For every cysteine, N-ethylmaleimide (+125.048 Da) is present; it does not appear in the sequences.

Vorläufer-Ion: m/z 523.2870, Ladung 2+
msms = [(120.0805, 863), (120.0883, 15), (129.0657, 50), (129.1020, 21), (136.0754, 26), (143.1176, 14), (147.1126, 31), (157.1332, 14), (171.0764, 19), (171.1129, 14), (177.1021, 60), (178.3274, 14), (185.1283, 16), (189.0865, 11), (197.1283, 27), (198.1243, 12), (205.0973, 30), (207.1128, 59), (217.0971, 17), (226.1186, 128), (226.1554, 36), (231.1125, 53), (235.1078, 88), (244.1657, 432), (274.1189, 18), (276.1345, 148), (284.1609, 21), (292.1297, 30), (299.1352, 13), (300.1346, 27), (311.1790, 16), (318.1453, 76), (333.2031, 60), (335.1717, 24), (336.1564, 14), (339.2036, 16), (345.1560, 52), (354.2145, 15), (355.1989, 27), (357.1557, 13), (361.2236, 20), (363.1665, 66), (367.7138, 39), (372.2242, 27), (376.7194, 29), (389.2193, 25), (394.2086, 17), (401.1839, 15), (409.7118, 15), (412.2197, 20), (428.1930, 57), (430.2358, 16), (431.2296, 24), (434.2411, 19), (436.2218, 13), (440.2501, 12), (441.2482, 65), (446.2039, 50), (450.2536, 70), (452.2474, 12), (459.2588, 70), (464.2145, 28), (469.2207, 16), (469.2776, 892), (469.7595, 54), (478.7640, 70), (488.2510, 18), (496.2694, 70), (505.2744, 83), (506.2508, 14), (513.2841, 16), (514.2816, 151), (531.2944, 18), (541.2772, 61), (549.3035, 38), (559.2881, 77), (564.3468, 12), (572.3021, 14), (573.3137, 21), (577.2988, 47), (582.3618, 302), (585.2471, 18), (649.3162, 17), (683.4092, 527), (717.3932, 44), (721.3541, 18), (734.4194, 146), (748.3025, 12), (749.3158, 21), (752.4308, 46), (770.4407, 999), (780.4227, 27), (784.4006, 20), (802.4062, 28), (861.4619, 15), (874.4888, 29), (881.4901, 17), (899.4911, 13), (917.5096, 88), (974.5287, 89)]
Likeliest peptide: AGFSTLPQPK
Estimated confidence: 99%
Runners-up: -
Modified residues: none | Formula: C48H76N12O14 | Theoretical neutral mass: 1044.5604 Da | Precursor error: -0.9 ppm | Intensity explained: 82% | Backbone bonds with an ion: 9 of 9 | Order not shown by the fragments: none
Labelled peaks:
mz,ion
120.0805,immonium F
129.0657,b(2)
129.1020,y(1)-H2O
147.1126,y(1)
171.0764,int ST-H2O
177.1021,int GF-CO
189.0865,int ST
198.1243,int PQ-CO
205.0973,int GF
207.1128,int FS-CO
217.0971,int FS-H2O
226.1186,int PQ
226.1554,y(2)-H2O
235.1078,int FS
244.1657,y(2)
274.1189,int GFS-H2O
276.1345,b(3)
292.1297,int GFS
318.1453,int FST-H2O
333.2031,y(6)-H2O^2+
335.1717,a(4)
336.1564,int FST
339.2036,int LPQ
345.1560,b(4)-H2O
354.2145,y(3)-H2O
355.1989,y(3)-NH3
363.1665,b(4)
372.2242,y(3)
376.7194,y(7)-H2O^2+
436.2218,a(5)
440.2501,int TLPQ
446.2039,b(5)-H2O
450.2536,y(8)-H2O^2+
452.2474,y(4)-NH3
459.2588,y(8)^2+
464.2145,b(5)
469.2776,y(4)
478.7640,y(9)-H2O^2+
514.2816,precursor-H2O^2+
549.3035,a(6)
559.2881,b(6)-H2O
577.2988,b(6)
582.3618,y(5)
683.4092,y(6)
752.4308,y(7)-H2O
770.4407,y(7)
784.4006,b(8)-H2O
802.4062,b(8)
899.4911,y(8)-H2O
917.5096,y(8)
974.5287,y(9)

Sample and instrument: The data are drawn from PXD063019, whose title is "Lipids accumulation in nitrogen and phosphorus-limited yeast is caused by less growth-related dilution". Species in the dataset: Yarrowia lipolytica and Rhodotorula toruloides. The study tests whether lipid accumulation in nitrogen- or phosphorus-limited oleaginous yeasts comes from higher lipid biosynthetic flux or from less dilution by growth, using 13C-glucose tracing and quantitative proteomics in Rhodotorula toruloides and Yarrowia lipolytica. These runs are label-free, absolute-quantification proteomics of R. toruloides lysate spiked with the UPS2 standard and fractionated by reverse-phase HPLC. Conditions of this sample: strain: IFO0880; material: cells; method: label-free data-dependent acquisition, Orbitrap Fusion Lumos. Protease: trypsin. Fragmentation method: HCD.